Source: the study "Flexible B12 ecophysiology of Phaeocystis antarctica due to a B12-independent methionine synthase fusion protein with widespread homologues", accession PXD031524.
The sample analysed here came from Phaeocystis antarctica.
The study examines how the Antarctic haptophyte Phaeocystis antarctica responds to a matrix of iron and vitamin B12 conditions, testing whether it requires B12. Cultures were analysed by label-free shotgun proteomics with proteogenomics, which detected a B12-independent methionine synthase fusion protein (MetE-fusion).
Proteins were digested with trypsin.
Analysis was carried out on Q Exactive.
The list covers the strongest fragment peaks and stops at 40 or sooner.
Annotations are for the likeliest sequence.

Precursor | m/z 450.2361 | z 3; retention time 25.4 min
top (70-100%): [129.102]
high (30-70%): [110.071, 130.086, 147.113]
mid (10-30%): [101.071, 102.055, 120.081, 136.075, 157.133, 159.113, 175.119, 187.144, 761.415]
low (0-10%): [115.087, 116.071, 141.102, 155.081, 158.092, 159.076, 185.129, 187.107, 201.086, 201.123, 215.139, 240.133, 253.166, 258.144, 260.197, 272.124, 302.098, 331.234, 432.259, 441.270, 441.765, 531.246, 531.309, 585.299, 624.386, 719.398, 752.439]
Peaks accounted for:
102.06 → immonium E
129.10 → y1-H2O
130.09 → y1-NH3
147.11 → y1
260.20 → y2
331.23 → y3
531.25 → b5
531.31 → y5
719.40 → y7
Candidates:
1. TKDGEVSTAEALK | 99%
PTMs: none
Elemental formula: C56H97N15O23
Bonds covered: 6 of 12
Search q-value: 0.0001
Protein match: Thioredoxin domain-containing protein (PANT1444_LOCUS3038, A0A7S0E2L2)
Position in protein: 13-25
Organism: Phaeocystis antarctica
Order taken from the database: T1-E5, S7-T8, A9-E10